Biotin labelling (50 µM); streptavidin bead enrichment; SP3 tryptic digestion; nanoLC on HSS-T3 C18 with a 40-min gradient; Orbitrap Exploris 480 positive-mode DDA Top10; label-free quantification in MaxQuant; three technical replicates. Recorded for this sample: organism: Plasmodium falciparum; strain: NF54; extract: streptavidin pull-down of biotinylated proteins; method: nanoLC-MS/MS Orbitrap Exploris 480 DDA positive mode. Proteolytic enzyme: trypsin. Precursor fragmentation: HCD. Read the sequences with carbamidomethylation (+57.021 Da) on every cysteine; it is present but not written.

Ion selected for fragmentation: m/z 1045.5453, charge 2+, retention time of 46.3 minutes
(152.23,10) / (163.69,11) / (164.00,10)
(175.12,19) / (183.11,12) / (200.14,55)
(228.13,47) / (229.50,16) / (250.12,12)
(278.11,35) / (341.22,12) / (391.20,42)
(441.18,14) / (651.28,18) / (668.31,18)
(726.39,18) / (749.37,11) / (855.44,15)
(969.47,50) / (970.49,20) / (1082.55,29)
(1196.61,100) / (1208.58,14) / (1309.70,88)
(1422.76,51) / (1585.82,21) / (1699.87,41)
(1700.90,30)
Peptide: NLYNYLINLNESGFIFR - 99%
Mods: none
Chemical formula: C98H144N24O27
Theoretical neutral mass: 2089.0633 Da
Precursor mass error: +6.1 ppm
Backbone bonds with an ion: 11 of 16
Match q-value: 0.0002
Residues the ladder does not order: N1-L2, S12-F16
Assignments:
- y1, 175.12
- a2, 200.14
- b2, 228.13
- internal YN-CO, 250.12
- internal YN, 278.11
- internal LIN, 341.22
- b3, 391.20
- internal YNY, 441.18
- b5-NH3, 651.28
- b5, 668.31
- y6, 726.39
- y7, 855.44
- y8, 969.47
- y9, 1082.55
- y10, 1196.61
- y11, 1309.70
- y12, 1422.76
- y13, 1585.82
- y14, 1699.87